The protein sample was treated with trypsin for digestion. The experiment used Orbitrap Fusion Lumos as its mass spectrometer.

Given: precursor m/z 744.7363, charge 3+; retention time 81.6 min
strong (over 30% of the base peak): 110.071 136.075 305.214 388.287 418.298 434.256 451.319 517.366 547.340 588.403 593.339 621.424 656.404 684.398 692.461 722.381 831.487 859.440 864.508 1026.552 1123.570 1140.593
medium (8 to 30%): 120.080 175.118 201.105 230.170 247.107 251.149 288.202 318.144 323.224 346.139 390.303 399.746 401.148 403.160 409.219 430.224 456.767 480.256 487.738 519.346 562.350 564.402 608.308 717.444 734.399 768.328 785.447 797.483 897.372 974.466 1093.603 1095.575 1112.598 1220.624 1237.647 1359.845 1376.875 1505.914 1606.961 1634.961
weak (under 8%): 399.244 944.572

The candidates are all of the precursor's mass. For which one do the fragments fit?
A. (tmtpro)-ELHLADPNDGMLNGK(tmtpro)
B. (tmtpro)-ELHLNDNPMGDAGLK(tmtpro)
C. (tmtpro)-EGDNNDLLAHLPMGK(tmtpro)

Answer: B
Matching the b and y ions to the spectrum gives 6 for A, 13 for B and 2 for C.

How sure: 0.99
Fragment ions: 110.071 is Imm-H, 251.149 is LH internal, 305.214 is cleaved tag, 399.244 is b4^2, 399.746 is b4^2 13C, 401.148 is PMGD internal, 434.256 is b1, 451.319 is y1, 519.346 is a2, 547.340 is b2, 564.402 is y2, 621.424 is y3, 656.404 is a3, 684.398 is b3, 692.461 is y4, 797.483 is b4, 864.508 is y6, 1026.552 is b6, 1112.598 is a7, 1123.570 is b7-NH3, 1140.593 is b7, 1220.624 is b8-NH3, 1237.647 is b8